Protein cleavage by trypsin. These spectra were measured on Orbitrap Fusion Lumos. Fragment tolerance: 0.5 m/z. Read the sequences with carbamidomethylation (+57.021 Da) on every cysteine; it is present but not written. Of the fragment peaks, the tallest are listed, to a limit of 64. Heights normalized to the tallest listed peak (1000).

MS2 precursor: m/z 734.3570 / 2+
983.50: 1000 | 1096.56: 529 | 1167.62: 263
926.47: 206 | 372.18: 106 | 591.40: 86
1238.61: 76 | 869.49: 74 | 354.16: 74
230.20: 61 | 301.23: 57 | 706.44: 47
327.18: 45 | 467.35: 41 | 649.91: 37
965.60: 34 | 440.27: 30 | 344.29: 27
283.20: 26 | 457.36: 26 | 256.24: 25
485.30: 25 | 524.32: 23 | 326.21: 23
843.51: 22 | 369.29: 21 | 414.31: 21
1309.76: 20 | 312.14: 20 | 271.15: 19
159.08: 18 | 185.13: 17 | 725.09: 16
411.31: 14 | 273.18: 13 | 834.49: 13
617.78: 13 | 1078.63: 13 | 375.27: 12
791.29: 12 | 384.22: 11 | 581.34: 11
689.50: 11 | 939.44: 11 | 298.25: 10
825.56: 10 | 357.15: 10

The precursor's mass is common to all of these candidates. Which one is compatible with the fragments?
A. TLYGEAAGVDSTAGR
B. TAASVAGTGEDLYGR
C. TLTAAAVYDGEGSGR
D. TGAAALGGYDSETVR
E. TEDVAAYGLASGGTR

TGAAALGGYDSETVR, labeled D. Matches (b and y ions) = 1 for A, 0 for B, 2 for C, 15 for D and 1 for E.

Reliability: 99%
Labelled peaks: 375.27 = y3, 591.40 = y5, 706.44 = y6, 869.49 = y7, 926.47 = y8, 983.50 = y9, 1096.56 = y10, 1167.62 = y11, 1238.61 = y12, 230.20 = b3, 301.23 = b4, 372.18 = b5, 485.30 = b6, 256.24 = y2-18, 965.60 = y9-18, 283.20 = b4-18, 354.16 = b5-18, 467.35 = b6-18, 524.32 = b7-18, 581.34 = b8-18, 344.29 = a5, 457.36 = a6